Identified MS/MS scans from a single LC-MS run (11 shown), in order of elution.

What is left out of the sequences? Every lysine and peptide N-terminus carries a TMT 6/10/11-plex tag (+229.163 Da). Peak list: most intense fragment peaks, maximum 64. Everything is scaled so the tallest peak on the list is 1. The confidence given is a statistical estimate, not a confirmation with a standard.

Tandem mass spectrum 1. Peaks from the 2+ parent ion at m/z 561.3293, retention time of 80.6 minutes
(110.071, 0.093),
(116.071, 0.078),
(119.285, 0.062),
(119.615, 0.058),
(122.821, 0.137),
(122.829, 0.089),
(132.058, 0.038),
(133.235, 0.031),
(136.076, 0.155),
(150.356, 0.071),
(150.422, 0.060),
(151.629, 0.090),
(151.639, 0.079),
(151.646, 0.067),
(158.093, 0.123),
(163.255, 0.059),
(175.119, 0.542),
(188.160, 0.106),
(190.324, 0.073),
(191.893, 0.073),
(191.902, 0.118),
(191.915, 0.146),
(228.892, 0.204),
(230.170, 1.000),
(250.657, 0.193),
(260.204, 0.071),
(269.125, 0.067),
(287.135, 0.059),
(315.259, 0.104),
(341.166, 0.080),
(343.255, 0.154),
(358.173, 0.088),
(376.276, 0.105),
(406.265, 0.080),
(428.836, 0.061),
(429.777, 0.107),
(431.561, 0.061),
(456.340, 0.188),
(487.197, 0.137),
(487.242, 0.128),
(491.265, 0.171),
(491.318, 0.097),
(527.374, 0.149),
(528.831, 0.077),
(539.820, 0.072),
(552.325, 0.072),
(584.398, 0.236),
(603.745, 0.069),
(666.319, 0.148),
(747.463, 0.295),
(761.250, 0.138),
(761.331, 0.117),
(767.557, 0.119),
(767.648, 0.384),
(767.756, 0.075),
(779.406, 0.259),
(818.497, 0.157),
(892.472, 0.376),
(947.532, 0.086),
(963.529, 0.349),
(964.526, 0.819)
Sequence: LLAGYAER (0.99)
Mods: only the fixed ones; Bonds covered: 7 of 7; Order not fixed by the main ion series: none
Identified fragments: imm Y at 136.076 | y(1)-NH3 at 158.093 | y(1) at 175.119 | intact tag at 230.170 | y(2)-NH3 at 287.135 | a(1) at 315.259 | b(1) at 343.255 | y(3)-NH3 at 358.173 | b(2) at 456.340 | b(3) at 527.374 | precursor-H2O^2 at 552.325 | b(4) at 584.398 | y(6) at 666.319 | b(5) at 747.463 | y(7) at 779.406 | b(6) at 818.497 | b(7) at 947.532

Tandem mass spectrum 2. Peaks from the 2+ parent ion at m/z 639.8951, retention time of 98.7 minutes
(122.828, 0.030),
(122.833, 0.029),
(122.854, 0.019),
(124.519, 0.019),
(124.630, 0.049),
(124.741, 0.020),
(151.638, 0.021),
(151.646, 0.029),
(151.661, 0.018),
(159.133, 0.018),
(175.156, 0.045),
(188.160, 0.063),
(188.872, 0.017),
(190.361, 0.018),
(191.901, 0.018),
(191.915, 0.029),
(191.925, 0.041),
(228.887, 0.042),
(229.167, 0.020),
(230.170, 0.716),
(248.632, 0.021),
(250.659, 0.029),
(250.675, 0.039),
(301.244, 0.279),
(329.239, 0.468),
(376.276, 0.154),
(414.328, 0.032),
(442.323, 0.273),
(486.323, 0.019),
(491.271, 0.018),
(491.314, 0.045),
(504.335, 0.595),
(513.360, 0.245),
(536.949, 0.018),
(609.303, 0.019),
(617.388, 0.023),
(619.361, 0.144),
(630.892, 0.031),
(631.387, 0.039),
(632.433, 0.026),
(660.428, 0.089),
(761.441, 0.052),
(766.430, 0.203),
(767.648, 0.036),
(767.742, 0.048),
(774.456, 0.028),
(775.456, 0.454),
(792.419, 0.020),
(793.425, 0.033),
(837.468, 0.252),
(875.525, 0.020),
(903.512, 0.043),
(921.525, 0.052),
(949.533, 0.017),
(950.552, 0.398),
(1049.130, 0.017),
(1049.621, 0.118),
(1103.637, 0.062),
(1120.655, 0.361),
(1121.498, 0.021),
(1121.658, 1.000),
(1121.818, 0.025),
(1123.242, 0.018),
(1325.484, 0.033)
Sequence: VLAFDQK (0.99)
Mods: only the fixed ones; Bonds covered: 6 of 6; Order not fixed by the main ion series: none
Identified fragments: intact tag at 230.170 | a(1) at 301.244 | b(1) at 329.239 | y(1) at 376.276 | a(2) at 414.328 | b(2) at 442.323 | y(2)-H2O at 486.323 | y(2) at 504.335 | b(3) at 513.360 | y(3) at 619.361 | precursor-H2O^2 at 630.892 | precursor-NH3^2 at 631.387 | a(4) at 632.433 | b(4) at 660.428 | y(4) at 766.430 | b(5) at 775.456 | y(5) at 837.468 | a(6) at 875.525 | b(6) at 903.512 | y(6) at 950.552

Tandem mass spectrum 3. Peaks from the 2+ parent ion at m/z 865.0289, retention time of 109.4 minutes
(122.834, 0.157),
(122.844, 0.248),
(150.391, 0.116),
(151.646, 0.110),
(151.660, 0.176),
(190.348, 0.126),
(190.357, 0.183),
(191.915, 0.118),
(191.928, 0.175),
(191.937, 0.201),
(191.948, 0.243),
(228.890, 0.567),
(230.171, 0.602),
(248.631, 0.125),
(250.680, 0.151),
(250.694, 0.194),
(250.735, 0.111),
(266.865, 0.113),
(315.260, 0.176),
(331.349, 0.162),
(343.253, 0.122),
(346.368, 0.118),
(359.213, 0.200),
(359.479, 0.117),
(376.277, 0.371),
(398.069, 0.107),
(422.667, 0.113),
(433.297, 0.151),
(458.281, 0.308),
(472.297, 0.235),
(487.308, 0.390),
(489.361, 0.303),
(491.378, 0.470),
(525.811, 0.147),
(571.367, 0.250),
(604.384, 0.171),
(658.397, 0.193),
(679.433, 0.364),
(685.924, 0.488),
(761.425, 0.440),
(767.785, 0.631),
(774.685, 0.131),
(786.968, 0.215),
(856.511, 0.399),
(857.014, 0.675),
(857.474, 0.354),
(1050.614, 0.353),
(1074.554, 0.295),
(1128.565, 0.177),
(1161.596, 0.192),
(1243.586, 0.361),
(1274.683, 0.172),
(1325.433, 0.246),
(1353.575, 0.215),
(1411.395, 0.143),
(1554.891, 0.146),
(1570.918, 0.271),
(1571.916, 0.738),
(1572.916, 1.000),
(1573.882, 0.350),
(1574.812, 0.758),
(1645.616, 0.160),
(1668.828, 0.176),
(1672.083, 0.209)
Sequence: ELPIRPDFVGK (0.95)
Mods: only the fixed ones; Bonds covered: 5 of 10; Order not fixed by the main ion series: P3-D7, F8-V9
Identified fragments: intact tag at 230.171 | b(1) at 359.213 | y(1) at 376.277 | y(2) at 433.297 | b(2) at 472.297 | b(7)^2 at 525.811 | y(4) at 679.433 | y(10)^2 at 685.924 | precursor-NH3^2 at 856.511 | precursor-NH3^2 iso1 at 857.014 | b(7) at 1050.614

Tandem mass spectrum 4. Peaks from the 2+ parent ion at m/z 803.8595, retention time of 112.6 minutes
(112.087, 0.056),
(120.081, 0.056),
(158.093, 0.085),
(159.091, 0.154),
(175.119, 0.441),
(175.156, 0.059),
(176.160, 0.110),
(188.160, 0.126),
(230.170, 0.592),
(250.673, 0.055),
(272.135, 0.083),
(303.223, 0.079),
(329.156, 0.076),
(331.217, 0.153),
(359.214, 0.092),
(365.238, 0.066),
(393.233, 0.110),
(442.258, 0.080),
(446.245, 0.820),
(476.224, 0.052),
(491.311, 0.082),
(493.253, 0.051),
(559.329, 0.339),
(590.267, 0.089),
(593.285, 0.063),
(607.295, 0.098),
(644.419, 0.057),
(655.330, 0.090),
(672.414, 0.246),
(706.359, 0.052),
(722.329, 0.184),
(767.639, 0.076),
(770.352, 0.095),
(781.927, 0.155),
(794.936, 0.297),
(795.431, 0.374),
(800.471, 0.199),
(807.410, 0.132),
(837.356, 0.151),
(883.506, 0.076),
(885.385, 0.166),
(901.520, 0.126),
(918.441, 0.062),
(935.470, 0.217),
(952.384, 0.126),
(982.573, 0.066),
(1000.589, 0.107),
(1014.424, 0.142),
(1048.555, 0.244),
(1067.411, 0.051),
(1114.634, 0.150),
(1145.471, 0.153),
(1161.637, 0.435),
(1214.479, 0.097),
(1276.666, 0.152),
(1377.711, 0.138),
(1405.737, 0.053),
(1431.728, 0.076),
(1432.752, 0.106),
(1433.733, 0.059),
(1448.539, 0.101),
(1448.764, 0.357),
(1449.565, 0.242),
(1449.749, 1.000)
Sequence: YFDDDEMWTR (0.99)
Mods: only the fixed ones; Bonds covered: 8 of 9; Order not fixed by the main ion series: W8-T9
Identified fragments: imm R-NH3 at 112.087 | imm F at 120.081 | y(1)-NH3 at 158.093 | imm W at 159.091 | y(1) at 175.119 | intact tag at 230.170 | a(1) at 365.238 | b(1) at 393.233 | y(4) at 593.285 | b(3) at 655.330 | y(5) at 722.329 | b(4) at 770.352 | y(6) at 837.356 | b(5) at 885.385 | y(7) at 952.384 | b(6) at 1014.424 | y(8) at 1067.411 | b(7) at 1145.471 | y(9) at 1214.479

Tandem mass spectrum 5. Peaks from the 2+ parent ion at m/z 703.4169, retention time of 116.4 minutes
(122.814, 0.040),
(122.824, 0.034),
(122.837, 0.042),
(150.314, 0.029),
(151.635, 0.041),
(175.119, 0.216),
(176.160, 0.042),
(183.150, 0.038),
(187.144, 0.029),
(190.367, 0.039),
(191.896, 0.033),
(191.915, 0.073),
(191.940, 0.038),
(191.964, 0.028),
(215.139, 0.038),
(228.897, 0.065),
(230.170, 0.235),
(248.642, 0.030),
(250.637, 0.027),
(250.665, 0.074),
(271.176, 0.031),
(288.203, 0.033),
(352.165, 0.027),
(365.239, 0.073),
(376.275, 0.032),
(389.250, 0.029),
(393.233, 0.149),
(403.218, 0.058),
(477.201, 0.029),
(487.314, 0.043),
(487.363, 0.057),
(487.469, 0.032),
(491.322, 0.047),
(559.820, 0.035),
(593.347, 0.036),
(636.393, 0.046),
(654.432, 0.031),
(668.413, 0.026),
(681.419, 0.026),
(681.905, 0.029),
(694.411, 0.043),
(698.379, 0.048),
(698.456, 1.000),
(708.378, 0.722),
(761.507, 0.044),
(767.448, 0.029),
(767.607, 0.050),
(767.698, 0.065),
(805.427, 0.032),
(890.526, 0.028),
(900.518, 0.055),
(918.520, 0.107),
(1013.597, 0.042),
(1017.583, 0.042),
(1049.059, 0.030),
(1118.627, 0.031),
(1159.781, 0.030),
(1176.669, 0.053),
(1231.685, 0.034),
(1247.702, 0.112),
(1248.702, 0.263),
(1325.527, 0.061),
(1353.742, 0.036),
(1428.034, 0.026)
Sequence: YLSDPIVTIR (0.99)
Mods: only the fixed ones; Bonds covered: 9 of 9; Order not fixed by the main ion series: none
Identified fragments: y(1) at 175.119 | internal TI-CO at 187.144 | internal TI at 215.139 | intact tag at 230.170 | y(2)-NH3 at 271.176 | y(2) at 288.203 | a(1) at 365.239 | y(3) at 389.250 | b(1) at 393.233 | b(3) at 593.347 | precursor-H2O^2 at 694.411 | y(6) at 698.456 | b(4) at 708.378 | b(5) at 805.427 | y(8) at 900.518 | b(6) at 918.520 | y(9) at 1013.597 | b(7) at 1017.583 | b(8) at 1118.627

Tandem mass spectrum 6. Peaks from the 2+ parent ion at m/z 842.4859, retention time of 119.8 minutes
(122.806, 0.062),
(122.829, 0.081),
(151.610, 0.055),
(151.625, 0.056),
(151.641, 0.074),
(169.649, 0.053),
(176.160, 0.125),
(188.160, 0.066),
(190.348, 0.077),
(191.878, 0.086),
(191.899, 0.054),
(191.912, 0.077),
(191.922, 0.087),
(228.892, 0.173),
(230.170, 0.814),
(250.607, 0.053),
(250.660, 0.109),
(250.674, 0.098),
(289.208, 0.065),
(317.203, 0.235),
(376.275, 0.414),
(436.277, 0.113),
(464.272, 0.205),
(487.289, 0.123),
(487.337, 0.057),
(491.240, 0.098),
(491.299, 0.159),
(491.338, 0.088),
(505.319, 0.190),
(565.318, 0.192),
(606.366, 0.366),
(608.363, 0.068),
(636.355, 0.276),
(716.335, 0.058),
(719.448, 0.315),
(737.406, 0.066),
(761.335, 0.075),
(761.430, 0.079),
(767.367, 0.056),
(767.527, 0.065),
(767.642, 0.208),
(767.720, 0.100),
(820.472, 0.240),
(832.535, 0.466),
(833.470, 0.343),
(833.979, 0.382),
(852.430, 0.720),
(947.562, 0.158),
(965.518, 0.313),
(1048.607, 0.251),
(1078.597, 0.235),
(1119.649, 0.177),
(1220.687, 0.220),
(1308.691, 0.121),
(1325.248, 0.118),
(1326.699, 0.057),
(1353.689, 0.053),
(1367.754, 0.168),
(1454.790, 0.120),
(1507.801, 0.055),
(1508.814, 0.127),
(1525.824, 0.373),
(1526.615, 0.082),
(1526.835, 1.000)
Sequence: SFTATDILTEK (0.99)
Mods: only the fixed ones; Bonds covered: 10 of 10; Order not fixed by the main ion series: none
Identified fragments: intact tag at 230.170 | a(1) at 289.208 | b(1) at 317.203 | y(1) at 376.275 | a(2) at 436.277 | b(2) at 464.272 | y(2) at 505.319 | b(3) at 565.318 | y(3) at 606.366 | a(4) at 608.363 | b(4) at 636.355 | y(4) at 719.448 | b(5) at 737.406 | y(5) at 832.535 | precursor-H2O^2 at 833.470 | b(6) at 852.430 | y(6) at 947.562 | b(7) at 965.518 | y(7) at 1048.607 | b(8) at 1078.597 | y(8) at 1119.649 | y(9) at 1220.687 | b(10) at 1308.691 | y(10) at 1367.754

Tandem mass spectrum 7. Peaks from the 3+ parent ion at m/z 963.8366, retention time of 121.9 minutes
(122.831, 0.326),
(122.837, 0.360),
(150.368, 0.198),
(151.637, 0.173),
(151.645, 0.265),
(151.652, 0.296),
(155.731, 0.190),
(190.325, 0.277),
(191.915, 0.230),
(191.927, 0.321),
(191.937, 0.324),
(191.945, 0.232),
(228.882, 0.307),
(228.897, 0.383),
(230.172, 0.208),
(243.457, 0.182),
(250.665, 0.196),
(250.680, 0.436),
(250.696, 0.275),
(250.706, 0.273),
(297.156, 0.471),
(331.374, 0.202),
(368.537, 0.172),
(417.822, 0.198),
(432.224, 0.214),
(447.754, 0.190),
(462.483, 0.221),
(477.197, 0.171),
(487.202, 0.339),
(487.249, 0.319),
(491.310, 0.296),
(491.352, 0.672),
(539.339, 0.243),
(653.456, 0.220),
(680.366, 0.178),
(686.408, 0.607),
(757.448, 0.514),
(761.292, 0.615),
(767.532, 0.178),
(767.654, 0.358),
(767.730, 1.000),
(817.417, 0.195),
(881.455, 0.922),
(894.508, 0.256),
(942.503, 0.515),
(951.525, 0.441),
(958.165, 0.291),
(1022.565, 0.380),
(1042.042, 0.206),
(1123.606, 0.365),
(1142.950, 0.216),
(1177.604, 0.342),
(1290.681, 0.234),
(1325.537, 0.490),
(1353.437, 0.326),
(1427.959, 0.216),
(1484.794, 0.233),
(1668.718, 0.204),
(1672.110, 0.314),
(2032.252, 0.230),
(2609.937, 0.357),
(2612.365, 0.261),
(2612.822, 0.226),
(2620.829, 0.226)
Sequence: TYANTTPAQISEM[+15.9949]LTAGHAFYK (0.90)
Mods: oxidation on M13; Bonds covered: 10 of 21; Order not fixed by the main ion series: T1-T6, P7-Q9, S11-L14, Y21-K22
Identified fragments: intact tag at 230.172 | internal PAQ at 297.156 | y(5)^2 at 447.754 | y(2) at 539.339 | y(3) at 686.408 | y(4) at 757.448 | b(6) at 881.455 | y(5) at 894.508 | precursor-CH4SO^3 at 942.503 | y(6) at 951.525 | precursor-NH3^3 at 958.165 | y(7) at 1022.565 | y(8) at 1123.606 | b(9) at 1177.604 | b(10) at 1290.681

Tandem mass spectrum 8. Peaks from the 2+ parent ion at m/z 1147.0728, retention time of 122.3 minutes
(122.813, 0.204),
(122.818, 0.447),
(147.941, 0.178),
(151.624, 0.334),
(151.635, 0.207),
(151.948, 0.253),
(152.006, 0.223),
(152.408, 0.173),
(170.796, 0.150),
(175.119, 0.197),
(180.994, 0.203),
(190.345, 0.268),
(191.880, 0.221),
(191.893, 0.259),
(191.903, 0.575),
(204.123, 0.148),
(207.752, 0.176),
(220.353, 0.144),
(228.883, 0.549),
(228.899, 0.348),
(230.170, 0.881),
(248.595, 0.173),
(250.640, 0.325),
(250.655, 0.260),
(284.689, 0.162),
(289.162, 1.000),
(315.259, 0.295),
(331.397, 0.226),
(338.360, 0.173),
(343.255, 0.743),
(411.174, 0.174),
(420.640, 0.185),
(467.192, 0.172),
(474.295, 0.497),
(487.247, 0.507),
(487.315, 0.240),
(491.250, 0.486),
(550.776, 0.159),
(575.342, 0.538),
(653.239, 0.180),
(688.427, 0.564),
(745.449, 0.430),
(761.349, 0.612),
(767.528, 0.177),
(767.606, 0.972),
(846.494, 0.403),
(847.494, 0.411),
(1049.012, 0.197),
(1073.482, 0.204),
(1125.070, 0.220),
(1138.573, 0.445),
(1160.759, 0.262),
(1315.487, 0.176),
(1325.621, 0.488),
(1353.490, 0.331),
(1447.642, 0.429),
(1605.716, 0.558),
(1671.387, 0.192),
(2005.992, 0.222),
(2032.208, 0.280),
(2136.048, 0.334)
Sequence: LMTIGTPYNLEESNPDNR (0.99)
Mods: only the fixed ones; Bonds covered: 9 of 17; Order not fixed by the main ion series: P7-N9, L10-D16
Identified fragments: y(1) at 175.119 | intact tag at 230.170 | y(2) at 289.162 | a(1) at 315.259 | b(1) at 343.255 | b(2) at 474.295 | b(3) at 575.342 | b(4) at 688.427 | b(5) at 745.449 | b(6) at 846.494 | b(6) iso1 at 847.494 | y(9) at 1073.482 | y(12) at 1447.642 | y(14) at 1605.716

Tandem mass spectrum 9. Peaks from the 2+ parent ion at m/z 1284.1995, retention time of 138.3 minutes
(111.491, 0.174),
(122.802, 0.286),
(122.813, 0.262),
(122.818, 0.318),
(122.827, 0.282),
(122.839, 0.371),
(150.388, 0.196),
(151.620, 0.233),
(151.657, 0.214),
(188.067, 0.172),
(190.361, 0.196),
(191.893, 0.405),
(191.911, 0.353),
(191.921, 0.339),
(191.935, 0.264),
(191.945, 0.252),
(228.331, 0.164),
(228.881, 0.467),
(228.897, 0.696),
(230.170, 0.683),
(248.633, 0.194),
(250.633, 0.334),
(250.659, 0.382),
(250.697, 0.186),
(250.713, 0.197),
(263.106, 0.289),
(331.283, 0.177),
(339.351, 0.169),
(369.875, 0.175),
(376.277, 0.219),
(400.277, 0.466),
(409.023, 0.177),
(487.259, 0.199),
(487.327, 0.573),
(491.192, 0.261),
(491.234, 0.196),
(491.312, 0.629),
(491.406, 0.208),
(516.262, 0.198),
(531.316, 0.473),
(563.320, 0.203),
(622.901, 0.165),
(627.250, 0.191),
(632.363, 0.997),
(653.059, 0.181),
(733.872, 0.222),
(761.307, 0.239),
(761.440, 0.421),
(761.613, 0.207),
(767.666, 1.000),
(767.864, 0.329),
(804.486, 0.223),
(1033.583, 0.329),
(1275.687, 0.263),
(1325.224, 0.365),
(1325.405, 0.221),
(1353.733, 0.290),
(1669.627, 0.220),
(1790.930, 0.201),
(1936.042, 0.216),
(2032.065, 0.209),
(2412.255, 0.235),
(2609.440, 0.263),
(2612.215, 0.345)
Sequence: VAMTPTFSIELDTGAVSNQK (0.90)
Mods: only the fixed ones; Bonds covered: 6 of 19; Order not fixed by the main ion series: V1-A2, P5-D12, T13-A15, V16-Q19
Identified fragments: intact tag at 230.170 | y(1) at 376.277 | b(2) at 400.277 | b(3) at 531.316 | b(4) at 632.363 | y(5) at 804.486 | y(8) at 1033.583 | precursor-NH3^2 at 1275.687 | y(16) at 1936.042

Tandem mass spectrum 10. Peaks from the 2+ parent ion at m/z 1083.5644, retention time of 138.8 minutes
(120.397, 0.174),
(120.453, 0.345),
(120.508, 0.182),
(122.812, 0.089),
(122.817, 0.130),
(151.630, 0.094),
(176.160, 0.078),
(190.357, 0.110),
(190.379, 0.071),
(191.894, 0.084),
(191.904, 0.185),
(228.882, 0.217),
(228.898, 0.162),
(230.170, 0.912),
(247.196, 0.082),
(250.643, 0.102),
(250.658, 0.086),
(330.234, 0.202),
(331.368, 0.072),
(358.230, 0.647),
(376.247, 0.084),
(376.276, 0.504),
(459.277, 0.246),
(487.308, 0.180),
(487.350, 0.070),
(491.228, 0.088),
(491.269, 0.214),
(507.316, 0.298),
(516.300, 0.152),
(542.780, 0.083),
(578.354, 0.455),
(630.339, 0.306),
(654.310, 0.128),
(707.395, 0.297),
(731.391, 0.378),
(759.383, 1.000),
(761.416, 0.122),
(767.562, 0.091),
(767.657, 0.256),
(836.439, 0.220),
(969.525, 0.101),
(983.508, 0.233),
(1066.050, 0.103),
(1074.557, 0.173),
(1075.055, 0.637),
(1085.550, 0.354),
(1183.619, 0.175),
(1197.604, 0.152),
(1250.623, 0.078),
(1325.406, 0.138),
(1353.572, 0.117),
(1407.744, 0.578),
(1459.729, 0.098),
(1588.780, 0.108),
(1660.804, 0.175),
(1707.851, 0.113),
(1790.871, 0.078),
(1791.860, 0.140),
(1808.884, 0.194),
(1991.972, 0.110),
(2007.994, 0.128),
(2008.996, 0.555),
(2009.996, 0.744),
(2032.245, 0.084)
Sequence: QTGNEPLDVFEEAMK (0.99)
Mods: only the fixed ones; Bonds covered: 12 of 14; Order not fixed by the main ion series: P6-L7, D8-V9
Identified fragments: intact tag at 230.170 | a(1) at 330.234 | b(1) at 358.230 | y(1) at 376.276 | b(2) at 459.277 | y(2) at 507.316 | b(3) at 516.300 | y(3) at 578.354 | b(4) at 630.339 | y(4) at 707.395 | a(5) at 731.391 | b(5) at 759.383 | y(5) at 836.439 | b(7) at 969.525 | y(6) at 983.508 | precursor-H2O^2 at 1074.557 | precursor-NH3^2 at 1075.055 | b(9) at 1183.619 | y(8) at 1197.604 | y(10) at 1407.744 | b(11) at 1459.729 | b(12) at 1588.780 | y(13) at 1707.851 | b(14) at 1790.871 | y(14)-NH3 at 1791.860 | y(14) at 1808.884

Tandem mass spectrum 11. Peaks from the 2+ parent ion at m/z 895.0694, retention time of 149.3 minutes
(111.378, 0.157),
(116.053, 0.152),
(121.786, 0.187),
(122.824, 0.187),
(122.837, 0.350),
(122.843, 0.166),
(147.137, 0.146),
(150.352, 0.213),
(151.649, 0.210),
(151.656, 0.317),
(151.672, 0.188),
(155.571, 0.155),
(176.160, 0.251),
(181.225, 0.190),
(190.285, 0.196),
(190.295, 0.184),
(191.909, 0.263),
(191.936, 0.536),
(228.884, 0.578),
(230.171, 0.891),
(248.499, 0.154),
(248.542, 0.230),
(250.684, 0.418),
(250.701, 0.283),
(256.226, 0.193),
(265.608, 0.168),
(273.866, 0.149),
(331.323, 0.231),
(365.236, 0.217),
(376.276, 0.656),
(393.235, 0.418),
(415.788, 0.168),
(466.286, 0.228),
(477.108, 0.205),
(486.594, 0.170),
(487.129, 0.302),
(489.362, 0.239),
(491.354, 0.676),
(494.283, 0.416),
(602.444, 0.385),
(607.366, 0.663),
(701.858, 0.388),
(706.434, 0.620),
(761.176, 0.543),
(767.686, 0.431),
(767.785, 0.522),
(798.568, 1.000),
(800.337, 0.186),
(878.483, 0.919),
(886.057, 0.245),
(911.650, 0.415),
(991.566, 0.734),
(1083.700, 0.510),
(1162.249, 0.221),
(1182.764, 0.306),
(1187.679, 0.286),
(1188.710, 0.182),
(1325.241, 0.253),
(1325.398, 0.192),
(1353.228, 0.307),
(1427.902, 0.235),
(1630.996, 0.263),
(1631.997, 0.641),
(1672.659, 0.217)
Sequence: YTIVGDLPVLLK (0.99)
Mods: only the fixed ones; Bonds covered: 9 of 11; Order not fixed by the main ion series: G5-D6, P8-V9
Identified fragments: intact tag at 230.171 | a(1) at 365.236 | y(1) at 376.276 | b(1) at 393.235 | a(2) at 466.286 | y(2) at 489.362 | b(2) at 494.283 | y(3) at 602.444 | b(3) at 607.366 | b(4) at 706.434 | y(5) at 798.568 | b(6) at 878.483 | precursor-H2O^2 at 886.057 | y(6) at 911.650 | b(7) at 991.566 | y(8) at 1083.700 | y(9) at 1182.764 | b(9) at 1187.679

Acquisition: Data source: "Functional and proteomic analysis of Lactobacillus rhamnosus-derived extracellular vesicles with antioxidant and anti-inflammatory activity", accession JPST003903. The sample originates from Lacticaseibacillus rhamnosus. Experimental condition: strain: BS-Pro-8 (KCTC 15876BP); material: bacterial vesicles (extracellular vesicles and cell-derived vesicles, pooled); method: TMT 6-plex, nano-LC C18, Orbitrap Exploris 480; tmt channels: extracellular vesicles and cell-derived vesicles. Cleavage enzyme: trypsin. MS/MS fragmentation: HCD.